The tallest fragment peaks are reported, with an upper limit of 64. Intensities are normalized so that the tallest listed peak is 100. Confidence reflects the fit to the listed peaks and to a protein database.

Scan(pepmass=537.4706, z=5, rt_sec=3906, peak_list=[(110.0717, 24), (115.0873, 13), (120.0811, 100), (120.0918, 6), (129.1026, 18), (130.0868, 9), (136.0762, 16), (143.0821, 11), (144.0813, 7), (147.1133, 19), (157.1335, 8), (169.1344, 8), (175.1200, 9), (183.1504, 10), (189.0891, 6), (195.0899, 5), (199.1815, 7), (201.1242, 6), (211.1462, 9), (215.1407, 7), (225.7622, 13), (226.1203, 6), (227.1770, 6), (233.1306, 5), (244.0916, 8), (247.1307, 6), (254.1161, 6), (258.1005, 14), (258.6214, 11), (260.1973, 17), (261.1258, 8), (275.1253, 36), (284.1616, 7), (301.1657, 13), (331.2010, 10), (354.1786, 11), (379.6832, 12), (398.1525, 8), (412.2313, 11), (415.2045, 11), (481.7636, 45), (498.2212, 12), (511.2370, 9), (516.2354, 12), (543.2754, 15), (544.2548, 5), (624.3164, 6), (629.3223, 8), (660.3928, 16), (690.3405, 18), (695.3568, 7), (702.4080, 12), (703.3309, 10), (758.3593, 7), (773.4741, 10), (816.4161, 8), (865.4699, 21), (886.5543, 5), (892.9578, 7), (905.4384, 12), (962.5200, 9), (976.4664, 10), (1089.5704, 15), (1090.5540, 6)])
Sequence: HHPGSIEAAAIMEHILAGSAFMGHAK 90%
Molecular formula: C118H183N35O33S2
Mass error: +0.3 ppm
Matched intensity: 54%
Neutral mass: 2682.317 Da
Assignments:
y1 147.1133
y4 412.2313
y5 543.2754
y6 690.3405
y9 905.4384
y10 976.4664
y11 1089.5704
b2 275.1253
b5 516.2354
b5²⁺ 258.6214
b6 629.3223
b7 758.3593
b7²⁺ 379.6832
b8²⁺ 415.2045
y1-H2O 129.1026
y1-NH3 130.0868
y2-NH3 201.1242
b5-H2O 498.2212
a2 247.1307
AA-CO internal 115.0873
AA internal 143.0821
GH internal 195.0899
IL-CO internal 199.1815
IL internal 227.1770
MEH internal 398.1525
IMEH internal 511.2370
immonium H 110.0717
immonium F 120.0811

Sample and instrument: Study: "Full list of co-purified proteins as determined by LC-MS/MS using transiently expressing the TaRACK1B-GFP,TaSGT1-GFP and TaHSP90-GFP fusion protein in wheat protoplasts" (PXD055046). Species: Triticum aestivum. Sample details: material: protoplasts; genotype: transient expression of TaSGT1-GFP; treatment: bait TaSGT1-GFP; time: 16 h after transfection; extract: immunoprecipitation eluate. Proteolytic enzyme: trypsin. The method of fragmentation was HCD.